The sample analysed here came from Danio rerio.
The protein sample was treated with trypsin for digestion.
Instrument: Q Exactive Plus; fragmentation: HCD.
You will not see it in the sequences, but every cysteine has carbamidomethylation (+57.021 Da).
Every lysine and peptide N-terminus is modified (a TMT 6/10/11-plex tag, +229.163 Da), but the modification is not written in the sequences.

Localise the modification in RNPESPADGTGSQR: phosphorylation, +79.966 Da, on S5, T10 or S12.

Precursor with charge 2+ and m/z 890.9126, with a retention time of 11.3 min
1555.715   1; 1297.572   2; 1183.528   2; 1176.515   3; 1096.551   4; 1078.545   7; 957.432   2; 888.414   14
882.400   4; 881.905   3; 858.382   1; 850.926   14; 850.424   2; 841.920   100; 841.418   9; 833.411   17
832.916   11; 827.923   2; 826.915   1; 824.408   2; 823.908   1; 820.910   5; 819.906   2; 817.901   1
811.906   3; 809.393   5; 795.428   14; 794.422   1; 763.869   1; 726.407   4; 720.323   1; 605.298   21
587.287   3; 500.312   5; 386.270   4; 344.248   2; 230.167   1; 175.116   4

S5 accounts for y6 at 605.298, y9 at 888.414 and b8 at 1176.515, which T10 cannot do. S5, not S12, is consistent with y6 at 605.298, y9 at 888.414 and b8 at 1176.515. The modified site is S5, giving RNPES[+79.9663]PADGTGSQR.

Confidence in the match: confident, 99%
Explained peaks: 175.116 (y1); 386.270 (b1); 500.312 (b2); 587.287 (y6-H2O); 605.298 (y6); 720.323 (y7); 726.407 (b4); 795.428 (b5-H3PO4); 841.920 (precursor-H3PO4++); 881.905 (precursor-H2O++); 882.400 (precursor-NH3++); 888.414 (y9); 957.432 (y10-H3PO4); 1078.545 (b8-H3PO4); 1176.515 (b8); 1183.528 (y12-H3PO4); 1297.572 (y13-H3PO4)